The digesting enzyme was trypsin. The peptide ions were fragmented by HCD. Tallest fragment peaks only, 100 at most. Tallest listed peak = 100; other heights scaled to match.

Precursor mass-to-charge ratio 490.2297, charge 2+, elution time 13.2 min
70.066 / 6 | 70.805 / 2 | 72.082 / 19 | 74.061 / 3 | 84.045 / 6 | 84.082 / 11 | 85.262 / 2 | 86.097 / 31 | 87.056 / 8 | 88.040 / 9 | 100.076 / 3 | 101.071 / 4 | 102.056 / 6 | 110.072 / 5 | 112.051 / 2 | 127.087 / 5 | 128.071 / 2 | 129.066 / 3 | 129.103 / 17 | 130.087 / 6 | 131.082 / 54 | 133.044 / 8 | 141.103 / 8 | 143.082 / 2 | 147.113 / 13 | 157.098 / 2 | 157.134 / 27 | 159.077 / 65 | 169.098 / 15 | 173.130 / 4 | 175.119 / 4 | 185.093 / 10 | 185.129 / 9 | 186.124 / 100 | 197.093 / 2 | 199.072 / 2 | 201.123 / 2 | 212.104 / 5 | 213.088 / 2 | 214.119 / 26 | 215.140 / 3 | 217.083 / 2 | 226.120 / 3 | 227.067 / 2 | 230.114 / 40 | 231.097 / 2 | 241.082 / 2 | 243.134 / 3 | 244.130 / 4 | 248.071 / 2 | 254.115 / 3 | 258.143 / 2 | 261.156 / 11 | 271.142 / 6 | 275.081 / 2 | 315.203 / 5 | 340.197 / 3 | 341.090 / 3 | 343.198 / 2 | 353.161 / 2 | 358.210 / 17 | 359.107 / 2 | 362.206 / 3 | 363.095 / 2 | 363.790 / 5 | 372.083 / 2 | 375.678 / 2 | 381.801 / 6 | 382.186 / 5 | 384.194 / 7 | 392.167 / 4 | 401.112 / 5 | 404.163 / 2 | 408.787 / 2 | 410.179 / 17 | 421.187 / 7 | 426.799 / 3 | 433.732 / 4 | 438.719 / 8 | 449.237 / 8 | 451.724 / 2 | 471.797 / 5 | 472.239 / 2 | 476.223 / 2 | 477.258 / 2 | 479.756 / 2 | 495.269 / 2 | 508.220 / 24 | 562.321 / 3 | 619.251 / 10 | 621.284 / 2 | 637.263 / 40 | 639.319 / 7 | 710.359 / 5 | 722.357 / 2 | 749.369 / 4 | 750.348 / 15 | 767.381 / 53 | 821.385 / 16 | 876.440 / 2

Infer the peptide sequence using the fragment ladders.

The precursor ion at m/z 490.2297 carries charge 2+, so its neutral mass is 978.445 Da.

y ions in order from the C-terminus, measured from water plus a proton (19.018):
y1 147.113: +128.095 = K
y2 261.156: +114.043 = N
y3 421.187: +160.031 = C(+57.02)
y4 508.220: +87.033 = S
y5 637.263: +129.043 = E
y6 750.348: +113.085 = L/I
y7 821.385: +71.037 = A
Last y ion to MH+: 158.07 = a gap (could be A + S, or G + T, in either order)

b ions: N-terminus first, starting mass one proton (1.007):
b2 159.077: +158.070 = a gap (could be A + S, or G + T, in either order)
b3 230.114: +71.037 = A
b4 343.198: +113.084 = L/I
b5 472.239: +129.041 = E

What the steps support is [158.070]ALESC(cam)NK; they leave the rest open. L stands for leucine or isoleucine, which have the same mass.

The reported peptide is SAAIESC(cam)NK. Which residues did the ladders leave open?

Gap 158.070 -> SA (158.069)
Peptide mass: 978.444 Da (calculated).

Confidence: 0.99
Peaks accounted for:
84.045: imm E-H2O
84.082: imm K-NH3
86.097: imm L/I
87.056: imm N
102.056: imm E
129.103: y1-H2O
130.087: y1-NH3
131.082: a2
133.044: imm C(cam)
147.113: y1
159.077: b2
212.104: b3-H2O
230.114: b3
244.130: y2-NH3
261.156: y2
315.203: a4
343.198: b4
375.678: y6 2+
404.163: y3-NH3
421.187: y3
472.239: b5
508.220: y4
619.251: y5-H2O
637.263: y5
750.348: y6
821.385: y7